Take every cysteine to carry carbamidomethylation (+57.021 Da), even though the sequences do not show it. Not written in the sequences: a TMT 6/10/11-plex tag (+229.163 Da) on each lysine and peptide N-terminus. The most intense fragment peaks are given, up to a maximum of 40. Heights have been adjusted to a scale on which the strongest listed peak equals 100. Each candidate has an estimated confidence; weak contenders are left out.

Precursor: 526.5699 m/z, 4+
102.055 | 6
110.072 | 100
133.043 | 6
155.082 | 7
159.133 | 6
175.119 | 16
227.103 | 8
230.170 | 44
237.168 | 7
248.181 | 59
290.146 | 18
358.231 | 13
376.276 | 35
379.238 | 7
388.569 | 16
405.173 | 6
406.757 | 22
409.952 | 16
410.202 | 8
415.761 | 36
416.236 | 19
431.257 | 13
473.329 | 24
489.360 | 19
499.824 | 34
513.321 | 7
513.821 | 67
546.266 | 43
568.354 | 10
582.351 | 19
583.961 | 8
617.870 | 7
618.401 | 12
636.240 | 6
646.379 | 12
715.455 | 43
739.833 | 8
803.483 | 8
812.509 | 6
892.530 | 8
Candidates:
1. AN[Deamidated]GKPVHAGPPEIK, probability 0.98
Modified residues: deamidation on N2
Chemical formula: C87[13C]12H162N21[15N]3O25
Theoretical neutral mass: 2102.2457 Da
Share of listed intensity explained: 62%
Bonds covered: 10 of 13
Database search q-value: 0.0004
Observed mass: 2102.250 Da
Ions assigned: y1 376.276, y2 489.360, y3 618.401, y4 715.455, y4²⁺ 358.231, y5 812.509, y5²⁺ 406.757, b2 416.236, b4²⁺ 415.761, b6²⁺ 513.821, b7²⁺ 582.351, b7³⁺ 388.569, b8²⁺ 617.870, b9²⁺ 646.379, b9³⁺ 431.257, internal GP 155.082, internal PE 227.103, Imm-E 102.055, Imm-H 110.072, tag ion 230.170

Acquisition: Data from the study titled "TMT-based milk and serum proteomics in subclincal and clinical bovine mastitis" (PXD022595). Species sampled: Bos taurus. The sample: material: serum. Digested with trypsin. The instrument used was Q Exactive.